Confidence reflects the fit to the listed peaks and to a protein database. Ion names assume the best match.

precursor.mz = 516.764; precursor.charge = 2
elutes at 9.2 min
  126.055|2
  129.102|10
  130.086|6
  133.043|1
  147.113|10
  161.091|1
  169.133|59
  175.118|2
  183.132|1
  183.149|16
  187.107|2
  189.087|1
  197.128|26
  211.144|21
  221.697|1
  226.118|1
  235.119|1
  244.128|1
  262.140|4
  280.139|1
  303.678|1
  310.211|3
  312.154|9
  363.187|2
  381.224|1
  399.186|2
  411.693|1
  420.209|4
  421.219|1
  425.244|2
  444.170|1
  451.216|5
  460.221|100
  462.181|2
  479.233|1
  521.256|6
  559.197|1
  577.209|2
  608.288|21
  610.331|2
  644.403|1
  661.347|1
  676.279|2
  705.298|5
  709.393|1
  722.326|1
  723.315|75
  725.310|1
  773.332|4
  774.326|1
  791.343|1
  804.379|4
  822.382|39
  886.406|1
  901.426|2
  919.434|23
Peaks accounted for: y1+ at 147.113, y2+ at 262.140, y3+ at 363.187, y4+ at 420.209, y5+ at 521.256, y6+ at 608.288, y7+ at 723.315, y8+ at 822.382, y8++ at 411.693, y9+ at 919.434, y9++ at 460.221, b2+ at 211.144, b3+ at 310.211, b9+ at 886.406, y1-H2O+ at 129.102, y1-NH3+ at 130.086, y2-H2O+ at 244.128, y7-H2O+ at 705.298, y8-H2O+ at 804.379, y9-H2O+ at 901.426, y9-H2O++ at 451.216, a2+ at 183.149, internal-ST-CO at 161.091, internal-PV-CO at 169.133, internal-ST at 189.087, internal-PV at 197.128, internal-PVN[+0.9840] at 312.154, internal-PVN[+0.9840]S at 399.186
Top hit: IPVN[+0.9840]STGTDK [99%]
Elemental formula: C43H73N11O18; Calculated mass: 1031.5135 Da; Source protein: Maternal embryonic leucine zipper kinase (MELK, Q14680); Protein positions: 482-491; Organism: Homo sapiens; Measured neutral mass: 1031.513 Da

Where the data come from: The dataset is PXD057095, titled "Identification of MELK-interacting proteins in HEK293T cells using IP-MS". Taxonomy: Homo sapiens. The sample: strain: HEK293T; material: cell lysate; extract: anti-FLAG immunoprecipitate, 3×FLAG peptide eluate; time: 48 h after transfection. Proteins were subjected to digestion with trypsin. The instrument in this experiment was Q Exactive HF; ions were fragmented by HCD.